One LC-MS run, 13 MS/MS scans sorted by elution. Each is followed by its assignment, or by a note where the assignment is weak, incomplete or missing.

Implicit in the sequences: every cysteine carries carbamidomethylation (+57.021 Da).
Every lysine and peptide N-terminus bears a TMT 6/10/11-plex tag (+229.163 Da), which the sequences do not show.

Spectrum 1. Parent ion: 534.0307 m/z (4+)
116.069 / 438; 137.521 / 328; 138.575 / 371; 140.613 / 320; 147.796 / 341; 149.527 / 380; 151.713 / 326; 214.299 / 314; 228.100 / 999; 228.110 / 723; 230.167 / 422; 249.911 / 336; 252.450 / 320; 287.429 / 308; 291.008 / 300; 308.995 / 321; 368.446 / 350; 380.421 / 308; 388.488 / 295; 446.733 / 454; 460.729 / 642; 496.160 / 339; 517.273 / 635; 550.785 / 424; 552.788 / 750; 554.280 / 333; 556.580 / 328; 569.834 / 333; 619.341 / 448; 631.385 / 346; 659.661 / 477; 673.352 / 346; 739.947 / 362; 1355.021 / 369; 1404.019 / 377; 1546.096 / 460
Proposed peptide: RFEEELAAREAELNAR (fairly confident, 90%)
Fragment annotation: y6 at 673.352, y10(2+) at 550.785, b5(2+) at 460.729, b6(2+) at 517.273, b7(2+) at 552.788, b12(3+) at 554.280, whole tag at 230.167

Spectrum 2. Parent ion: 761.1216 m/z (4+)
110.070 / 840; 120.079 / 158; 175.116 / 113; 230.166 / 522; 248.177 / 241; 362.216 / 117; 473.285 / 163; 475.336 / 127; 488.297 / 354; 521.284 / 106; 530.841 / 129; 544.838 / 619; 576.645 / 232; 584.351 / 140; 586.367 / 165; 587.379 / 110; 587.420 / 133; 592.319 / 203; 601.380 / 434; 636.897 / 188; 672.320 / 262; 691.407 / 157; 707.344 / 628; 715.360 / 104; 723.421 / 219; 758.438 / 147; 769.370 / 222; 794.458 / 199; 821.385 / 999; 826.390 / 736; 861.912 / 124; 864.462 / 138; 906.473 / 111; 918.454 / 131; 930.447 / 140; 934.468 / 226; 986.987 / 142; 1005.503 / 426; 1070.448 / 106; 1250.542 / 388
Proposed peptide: FGSADNIAHLKDPM[+15.9949]EDGPPEEAAR (fairly confident, 90%)
Fragment annotation: y1 at 175.116, y6 at 672.320, y7 at 769.370, y8 at 826.390, y10 at 1070.448, b3 at 521.284, b4 at 592.319, b5 at 707.344, b6 at 821.385, b7 at 934.468, b8 at 1005.503, b12(2+) at 864.462, b12(3+) at 576.645, y12-CH4SO at 1250.542, a7 at 906.473, int(KD) at 473.285, int(LKD) at 586.367, int(HLKD) at 723.421, imm H at 110.070, imm F at 120.079, whole tag at 230.166

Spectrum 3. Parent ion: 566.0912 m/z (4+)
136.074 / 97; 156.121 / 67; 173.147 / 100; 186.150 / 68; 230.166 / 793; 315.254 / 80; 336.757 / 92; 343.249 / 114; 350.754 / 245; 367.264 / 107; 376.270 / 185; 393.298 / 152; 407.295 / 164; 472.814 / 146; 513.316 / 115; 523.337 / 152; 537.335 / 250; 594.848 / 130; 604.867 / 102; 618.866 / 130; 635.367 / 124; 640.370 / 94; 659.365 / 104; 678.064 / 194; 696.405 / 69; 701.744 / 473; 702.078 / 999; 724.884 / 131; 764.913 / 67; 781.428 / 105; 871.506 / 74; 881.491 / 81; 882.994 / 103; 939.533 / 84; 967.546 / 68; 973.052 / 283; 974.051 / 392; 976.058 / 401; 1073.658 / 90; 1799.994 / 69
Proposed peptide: LKIMEYYEKK (confident, 99%)
Fragment annotation: y1 at 376.270, y2(2+) at 367.264, y4(2+) at 513.316, y5(2+) at 594.848, y6(2+) at 659.365, y7(2+) at 724.884, y8(2+) at 781.428, y9(3+) at 640.370, b1 at 343.249, b2(2+) at 350.754, b3(2+) at 407.295, b4(2+) at 472.814, b5 at 1073.658, b5(2+) at 537.335, b6(2+) at 618.866, b8(2+) at 764.913, a1 at 315.254, imm Y at 136.074, whole tag at 230.166

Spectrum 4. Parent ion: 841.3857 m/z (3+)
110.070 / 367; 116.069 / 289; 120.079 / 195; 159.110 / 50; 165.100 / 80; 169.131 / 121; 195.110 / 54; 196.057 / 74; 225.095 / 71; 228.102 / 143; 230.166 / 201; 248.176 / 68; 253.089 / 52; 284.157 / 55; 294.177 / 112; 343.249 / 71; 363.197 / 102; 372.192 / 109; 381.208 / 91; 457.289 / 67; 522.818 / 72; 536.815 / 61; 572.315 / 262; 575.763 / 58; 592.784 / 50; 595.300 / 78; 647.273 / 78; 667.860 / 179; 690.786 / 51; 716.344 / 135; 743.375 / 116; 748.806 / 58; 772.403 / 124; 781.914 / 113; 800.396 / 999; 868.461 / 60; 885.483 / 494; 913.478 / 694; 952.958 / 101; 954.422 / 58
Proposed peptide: LNDNGGLPPVSVDTEESHDSNP (fairly confident, 90%)
Fragment annotation: y1 at 116.069, b1 at 343.249, b2 at 457.289, b3 at 572.315, b5 at 743.375, b6 at 800.396, b7 at 913.478, a6 at 772.403, a7 at 885.483, int(PP) at 195.110, int(SH) at 225.095, int(HD) at 253.089, int(PVS) at 284.157, int(PPV) at 294.177, int(PPVS) at 381.208, int(PPVSVD) at 595.300, imm H at 110.070, whole tag at 230.166

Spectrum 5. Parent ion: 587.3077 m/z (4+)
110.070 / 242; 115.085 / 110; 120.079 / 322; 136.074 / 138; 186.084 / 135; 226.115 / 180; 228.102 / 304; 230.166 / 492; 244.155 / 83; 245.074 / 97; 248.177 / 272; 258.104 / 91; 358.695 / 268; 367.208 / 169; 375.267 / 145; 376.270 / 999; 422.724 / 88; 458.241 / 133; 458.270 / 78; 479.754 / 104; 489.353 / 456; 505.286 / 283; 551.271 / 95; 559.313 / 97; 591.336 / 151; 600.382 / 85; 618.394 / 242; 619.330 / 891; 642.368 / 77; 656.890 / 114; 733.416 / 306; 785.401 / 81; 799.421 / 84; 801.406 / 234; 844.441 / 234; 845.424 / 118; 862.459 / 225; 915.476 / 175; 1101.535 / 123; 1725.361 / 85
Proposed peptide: FQNPQAEGVNAVEDEIK (confident, 99%)
Fragment annotation: y1 at 376.270, y2 at 489.353, y3 at 618.394, y4 at 733.416, y5 at 862.459, b2 at 505.286, b3 at 619.330, b5 at 844.441, b6 at 915.476, b8 at 1101.535, y3-H2O at 600.382, y5-H2O(2+) at 422.724, a3 at 591.336, int(NA) at 186.084, int(PQ) at 226.115, int(ED) at 245.074, int(AEG) at 258.104, imm F at 120.079, whole tag at 230.166

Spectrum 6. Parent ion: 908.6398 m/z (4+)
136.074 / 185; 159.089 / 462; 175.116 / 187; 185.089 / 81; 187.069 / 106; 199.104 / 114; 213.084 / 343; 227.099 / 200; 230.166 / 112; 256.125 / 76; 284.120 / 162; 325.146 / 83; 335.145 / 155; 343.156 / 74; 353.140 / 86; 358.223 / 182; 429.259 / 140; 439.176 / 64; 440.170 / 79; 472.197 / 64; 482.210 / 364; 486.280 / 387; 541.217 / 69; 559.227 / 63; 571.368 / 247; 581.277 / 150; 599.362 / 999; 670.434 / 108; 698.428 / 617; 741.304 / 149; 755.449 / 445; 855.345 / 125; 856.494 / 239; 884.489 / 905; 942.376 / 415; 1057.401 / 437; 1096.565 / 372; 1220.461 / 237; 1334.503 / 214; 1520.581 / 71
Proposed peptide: QAGLVGEPDPEGSSPGTSESWNYDSNCVFCR (confident, 99%)
Fragment annotation: y1 at 175.116, y2 at 335.145, y3 at 482.210, y4 at 581.277, y5 at 741.304, y6 at 855.345, y7 at 942.376, y8 at 1057.401, y9 at 1220.461, y10 at 1334.503, y11 at 1520.581, b1 at 358.223, b2 at 429.259, b3 at 486.280, b4 at 599.362, b5 at 698.428, b6 at 755.449, b7 at 884.489, b9 at 1096.565, a4 at 571.368, a5 at 670.434, a7 at 856.494, int(SP) at 185.089, int(GE) at 187.069, int(EP-CO) at 199.104, int(PD) at 213.084, int(EP) at 227.099, int(PGT) at 256.125, int(GEP) at 284.120, int(SPGT) at 343.156, int(EPDP) at 439.176, int(PGTSE) at 472.197, int(PGTSES) at 559.227, imm Y at 136.074, imm W at 159.089, whole tag at 230.166

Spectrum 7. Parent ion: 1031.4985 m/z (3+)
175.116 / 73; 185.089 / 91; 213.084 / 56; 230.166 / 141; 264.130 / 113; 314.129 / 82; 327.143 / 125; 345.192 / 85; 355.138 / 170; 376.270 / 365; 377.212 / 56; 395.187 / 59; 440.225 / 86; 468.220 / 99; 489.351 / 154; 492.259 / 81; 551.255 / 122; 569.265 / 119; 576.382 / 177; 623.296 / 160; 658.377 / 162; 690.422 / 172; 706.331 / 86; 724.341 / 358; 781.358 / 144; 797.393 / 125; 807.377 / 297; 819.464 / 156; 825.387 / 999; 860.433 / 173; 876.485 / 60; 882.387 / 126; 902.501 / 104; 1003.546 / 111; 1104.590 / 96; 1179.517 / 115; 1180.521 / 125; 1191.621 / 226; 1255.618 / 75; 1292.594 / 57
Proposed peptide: DFMTTPPCITTETISTTM[+15.9949]ENSLK (confident, 99%)
Fragment annotation: y1 at 376.270, y2 at 489.351, y3 at 576.382, y4 at 690.422, y5 at 819.464, y9 at 1255.618, b1 at 345.192, b2 at 492.259, b3 at 623.296, b4 at 724.341, b5 at 825.387, b8 at 1179.517, b9 at 1292.594, y6-CH4SO at 902.501, y7-CH4SO at 1003.546, y8-CH4SO at 1104.590, y9-CH4SO at 1191.621, b4-H2O at 706.331, b5-H2O at 807.377, a5 at 797.393, int(PPC) at 355.138, int(PPCI) at 468.220, int(PPCIT) at 569.265, whole tag at 230.166, b8 13C at 1180.521

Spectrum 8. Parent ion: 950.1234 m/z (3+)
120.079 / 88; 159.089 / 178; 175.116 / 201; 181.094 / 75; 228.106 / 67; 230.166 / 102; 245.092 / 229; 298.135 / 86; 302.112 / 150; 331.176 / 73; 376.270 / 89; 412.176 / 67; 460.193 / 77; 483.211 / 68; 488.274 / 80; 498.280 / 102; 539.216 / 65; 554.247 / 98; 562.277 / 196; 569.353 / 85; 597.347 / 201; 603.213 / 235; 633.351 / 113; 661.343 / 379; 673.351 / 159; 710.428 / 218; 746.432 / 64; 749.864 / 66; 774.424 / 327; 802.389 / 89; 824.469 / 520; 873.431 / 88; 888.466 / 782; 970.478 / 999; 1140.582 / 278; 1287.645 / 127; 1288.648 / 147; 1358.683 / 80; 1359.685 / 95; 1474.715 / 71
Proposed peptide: GM[+15.9949]QVINPM[+15.9949]GWDAFGLPAENAAIER (confident, 99%)
Fragment annotation: y1 at 175.116, y4 at 488.274, y6 at 673.351, y7 at 802.389, y8 at 873.431, y9 at 970.478, y11 at 1140.582, y12 at 1287.645, y13 at 1358.683, b3 at 562.277, b4 at 661.343, b5 at 774.424, b6 at 888.466, b3-CH4SO at 498.280, b4-CH4SO at 597.347, b5-CH4SO at 710.428, b6-CH4SO at 824.469, a4 at 633.351, a5 at 746.432, int(PM[+15.9949]) at 245.092, int(PAE) at 298.135, int(PM[+15.9949]G) at 302.112, int(PAEN) at 412.176, int(PAENA) at 483.211, int(PAENAA) at 554.247, int(PM[+15.9949]GWD) at 603.213, imm F at 120.079, imm W at 159.089, whole tag at 230.166, y12 13C at 1288.648, y13 13C at 1359.685

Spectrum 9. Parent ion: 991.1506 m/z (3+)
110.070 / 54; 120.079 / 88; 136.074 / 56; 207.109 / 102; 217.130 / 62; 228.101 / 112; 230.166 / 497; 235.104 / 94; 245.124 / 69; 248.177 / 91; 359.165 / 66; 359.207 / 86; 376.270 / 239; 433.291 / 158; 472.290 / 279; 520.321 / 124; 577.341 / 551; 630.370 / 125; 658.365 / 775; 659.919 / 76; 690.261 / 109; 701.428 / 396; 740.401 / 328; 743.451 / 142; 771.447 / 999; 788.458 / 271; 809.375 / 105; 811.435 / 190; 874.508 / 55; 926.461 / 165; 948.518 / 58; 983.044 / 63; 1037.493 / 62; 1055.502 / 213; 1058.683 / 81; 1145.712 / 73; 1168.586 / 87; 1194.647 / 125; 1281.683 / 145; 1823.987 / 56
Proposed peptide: ELWIPFNSEDSQQLEDAYGSGK (confident, 99%)
Fragment annotation: y1 at 376.270, y2 at 433.291, y3 at 520.321, y4 at 577.341, y5 at 740.401, y6 at 811.435, y7 at 926.461, y8 at 1055.502, y9 at 1168.586, b1 at 359.207, b2 at 472.290, b3 at 658.365, b4 at 771.447, y8-H2O at 1037.493, a3 at 630.370, a4 at 743.451, int(AY-CO) at 207.109, int(PF-CO) at 217.130, int(AY) at 235.104, int(PF) at 245.124, int(PFN) at 359.165, int(PFNSED) at 690.261, imm F at 120.079, imm Y at 136.074, whole tag at 230.166

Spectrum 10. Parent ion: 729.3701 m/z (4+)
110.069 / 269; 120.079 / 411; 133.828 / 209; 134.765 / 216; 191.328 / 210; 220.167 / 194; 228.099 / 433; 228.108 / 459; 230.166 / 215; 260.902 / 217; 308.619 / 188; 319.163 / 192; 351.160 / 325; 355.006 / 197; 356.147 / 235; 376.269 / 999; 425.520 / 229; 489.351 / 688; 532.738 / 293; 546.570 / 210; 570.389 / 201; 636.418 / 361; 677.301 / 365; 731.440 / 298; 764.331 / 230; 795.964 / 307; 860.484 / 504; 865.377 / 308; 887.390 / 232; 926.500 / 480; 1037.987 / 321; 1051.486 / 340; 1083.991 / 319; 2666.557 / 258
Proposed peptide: DM[+15.9949]QGSTQAMEEIVRNTELFLK (fairly confident, 90%)
Fragment annotation: y1 at 376.269, y2 at 489.351, y3 at 636.418, y10(2+) at 731.440, y11(2+) at 795.964, y12(2+) at 860.484, b4 at 677.301, b5 at 764.331, b6 at 865.377, imm F at 120.079, whole tag at 230.166

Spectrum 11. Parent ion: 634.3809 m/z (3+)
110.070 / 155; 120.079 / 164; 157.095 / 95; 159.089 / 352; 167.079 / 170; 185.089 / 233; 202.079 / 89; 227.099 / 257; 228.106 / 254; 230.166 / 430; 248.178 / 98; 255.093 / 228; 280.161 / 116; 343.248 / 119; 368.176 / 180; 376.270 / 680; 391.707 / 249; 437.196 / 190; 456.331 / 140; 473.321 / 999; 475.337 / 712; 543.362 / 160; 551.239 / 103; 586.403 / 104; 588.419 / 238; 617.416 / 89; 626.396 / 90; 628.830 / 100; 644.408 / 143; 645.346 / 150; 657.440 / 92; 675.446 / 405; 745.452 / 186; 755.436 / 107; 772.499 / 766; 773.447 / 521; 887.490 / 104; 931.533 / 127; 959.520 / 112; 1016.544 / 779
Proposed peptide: LLSTEWGLPSIVK (confident, 99%)
Fragment annotation: y1 at 376.270, y2 at 475.337, y3 at 588.419, y4 at 675.446, y5 at 772.499, b1 at 343.248, b2 at 456.331, b3 at 543.362, b4 at 644.408, b5 at 773.447, b6 at 959.520, b7 at 1016.544, y4-H2O at 657.440, b4-H2O at 626.396, b5-H2O at 755.436, a5 at 745.452, a6 at 931.533, int(PS-CO) at 157.095, int(PS-H2O) at 167.079, int(PS) at 185.089, imm W at 159.089, whole tag at 230.166

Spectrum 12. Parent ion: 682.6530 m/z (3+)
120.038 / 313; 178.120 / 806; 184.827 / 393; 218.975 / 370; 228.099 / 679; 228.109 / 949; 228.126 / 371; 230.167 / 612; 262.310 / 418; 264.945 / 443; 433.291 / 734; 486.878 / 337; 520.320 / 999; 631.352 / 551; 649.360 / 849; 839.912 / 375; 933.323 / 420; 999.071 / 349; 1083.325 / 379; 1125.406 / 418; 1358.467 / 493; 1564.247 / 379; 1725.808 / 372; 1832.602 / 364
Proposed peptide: GAYGALM[+15.9949]DEEDEGSK (tentative, 60%)
Fragment annotation: y3 at 520.320, b5 at 649.360, b5-H2O at 631.352

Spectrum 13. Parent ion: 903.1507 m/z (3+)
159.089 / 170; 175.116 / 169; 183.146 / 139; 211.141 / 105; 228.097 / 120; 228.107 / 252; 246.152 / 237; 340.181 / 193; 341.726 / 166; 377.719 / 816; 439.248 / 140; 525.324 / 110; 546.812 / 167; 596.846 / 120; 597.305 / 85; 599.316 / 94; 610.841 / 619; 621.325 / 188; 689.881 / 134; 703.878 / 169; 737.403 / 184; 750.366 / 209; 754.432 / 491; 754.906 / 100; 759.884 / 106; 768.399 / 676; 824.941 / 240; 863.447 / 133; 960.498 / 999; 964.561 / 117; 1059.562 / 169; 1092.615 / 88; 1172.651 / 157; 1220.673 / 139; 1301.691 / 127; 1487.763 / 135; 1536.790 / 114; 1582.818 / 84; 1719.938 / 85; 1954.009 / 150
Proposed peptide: GVRPDPLQQWELVPIEVFEAR (confident, 99%)
Fragment annotation: y1 at 175.116, y2 at 246.152, y5 at 621.325, y6 at 750.366, y7 at 863.447, y8 at 960.498, y9 at 1059.562, y10 at 1172.651, y11 at 1301.691, y12 at 1487.763, y16 at 1954.009, b5 at 754.432, b5(2+) at 377.719, b7 at 964.561, b8 at 1092.615, b8(2+) at 546.812, b9 at 1220.673, b9(2+) at 610.841, b10(2+) at 703.878, b11(2+) at 768.399, b12(2+) at 824.941, b3-NH3 at 525.324, b5-NH3 at 737.403, b11-NH3(2+) at 759.884, int(PL-CO) at 183.146, int(PL) at 211.141, int(PIE) at 340.181, int(ELVP) at 439.248, imm W at 159.089

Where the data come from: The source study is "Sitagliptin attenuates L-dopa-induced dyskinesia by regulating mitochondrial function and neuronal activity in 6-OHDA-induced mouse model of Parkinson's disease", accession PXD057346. Species of origin: Mus musculus. Experimental condition: run type: fraction series; material: striatum; mixed conditions: vehicle + L-dopa and sitagliptin + L-dopa; fraction: fraction 05. Protein digestion was performed with trypsin. The spectra come from Orbitrap Exploris 240, and fragmentation was by HCD.